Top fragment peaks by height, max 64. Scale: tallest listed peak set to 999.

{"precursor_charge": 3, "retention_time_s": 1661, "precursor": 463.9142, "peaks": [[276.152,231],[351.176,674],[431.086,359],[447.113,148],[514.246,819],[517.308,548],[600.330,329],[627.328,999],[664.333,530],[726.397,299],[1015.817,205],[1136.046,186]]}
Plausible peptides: {"NHVYLVM(+15.99)GAIEK": 0.99}
Modified residues: oxidation on M7
Formula: C62H100N16O18S
Monoisotopic mass: 1388.7122 Da
Explained intensity: 77%
Cleavages seen: 6 of 11
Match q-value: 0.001
Residues whose order the peaks leave open: N1-V3, G8-I10, E11-K12
Interpreted peaks: 276.15 y2 | 517.31 y5 | 664.33 y6 | 351.18 b3 | 514.25 b4 | 627.33 b5 | 726.40 b6

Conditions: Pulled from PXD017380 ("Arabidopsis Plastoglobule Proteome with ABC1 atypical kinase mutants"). Organism(s): Arabidopsis thaliana. Sample details: strain: Col-0; time: 2.5 weeks growth; medium: soil, 16 hour photoperiod. The proteins underwent trypsin digestion. Instrument = Q Exactive.